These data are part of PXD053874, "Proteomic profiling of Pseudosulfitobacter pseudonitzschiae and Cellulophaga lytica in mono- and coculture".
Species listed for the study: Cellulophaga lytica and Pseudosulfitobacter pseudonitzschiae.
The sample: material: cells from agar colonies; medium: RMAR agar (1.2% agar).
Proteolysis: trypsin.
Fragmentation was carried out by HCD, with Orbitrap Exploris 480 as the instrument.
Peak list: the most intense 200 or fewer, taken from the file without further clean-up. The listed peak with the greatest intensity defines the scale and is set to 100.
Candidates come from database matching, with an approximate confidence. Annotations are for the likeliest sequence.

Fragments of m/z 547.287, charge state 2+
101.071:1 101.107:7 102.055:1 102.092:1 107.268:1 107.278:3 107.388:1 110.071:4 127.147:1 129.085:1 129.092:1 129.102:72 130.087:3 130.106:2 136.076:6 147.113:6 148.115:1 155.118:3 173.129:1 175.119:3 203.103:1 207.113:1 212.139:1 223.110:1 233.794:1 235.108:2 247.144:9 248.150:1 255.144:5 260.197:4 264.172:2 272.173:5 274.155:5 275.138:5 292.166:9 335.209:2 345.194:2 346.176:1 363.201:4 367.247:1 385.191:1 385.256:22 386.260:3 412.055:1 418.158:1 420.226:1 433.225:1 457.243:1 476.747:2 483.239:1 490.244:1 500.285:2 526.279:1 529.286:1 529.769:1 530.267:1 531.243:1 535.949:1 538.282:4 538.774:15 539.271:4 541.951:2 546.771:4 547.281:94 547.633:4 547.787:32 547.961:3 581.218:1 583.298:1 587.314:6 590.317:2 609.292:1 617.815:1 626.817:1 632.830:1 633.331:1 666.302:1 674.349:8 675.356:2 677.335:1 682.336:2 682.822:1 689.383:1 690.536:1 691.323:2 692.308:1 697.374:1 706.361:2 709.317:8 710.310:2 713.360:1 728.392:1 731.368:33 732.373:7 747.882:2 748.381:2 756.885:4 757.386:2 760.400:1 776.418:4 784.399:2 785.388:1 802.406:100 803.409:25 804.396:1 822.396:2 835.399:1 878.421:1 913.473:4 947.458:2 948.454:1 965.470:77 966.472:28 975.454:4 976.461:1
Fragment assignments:
y_1 +R: 175.119
y_2 +P: 272.173
y_3 +L: 385.256
y_4 +D: 500.285
y_5 +S: 587.314
y_6 +S: 674.349
y_7 +G: 731.368
y_8 +A: 802.406
y_9 +Y: 965.470
y_9^2+: 483.239
b_2 +KY: 292.166
b_3 +A: 363.201
b_4 +G: 420.226
b_7 +SSD: 709.317
b_8 +L: 822.396
y_2-NH3: 255.144
y_3-H2O: 367.247
y_7-H2O: 713.360
y_8-H2O: 784.399
y_8-NH3: 785.388
y_9-H2O: 947.458
b_2-H2O: 274.155
b_2-NH3: 275.138
b_3-H2O: 345.194
b_3-NH3: 346.176
b_8-H2O: 804.396
a_1: 101.107
a_2: 264.172
a_3: 335.209
precursor-H2O^2+: 538.282
precursor-NH3^2+: 538.774
internal YA-CO: 207.113
internal YA: 235.108
immonium Y: 136.076
y_3 isotope: 386.260
y_6 isotope: 675.356
y_7 isotope: 732.373
y_8 isotope: 803.409
y_9-H2O isotope: 948.454
y_9 isotope: 966.472
Top hit: KYAGSSDLPR
Conf.: very high, 99%
Modified residues: none | Chemical formula: C47H76N14O16 | Share of listed intensity explained: 56% | Bonds covered: 9 of 9 | From protein: Small ribosomal subunit protein uS8 (rpsH, F0RF06) | Residues: 87-96 | Protein's organism: Cellulophaga lytica | Observed mass: 1092.559 Da | Residues whose order the peaks leave open: none
Probable second peptide in the scan: KTEQQLHSVNSELK, 3+, precursor 547.63. Ions: y_1 147.113, y_2 260.197, y_5 590.317, y_6 689.383, b_6 728.392, y_7 776.418, y_8 913.473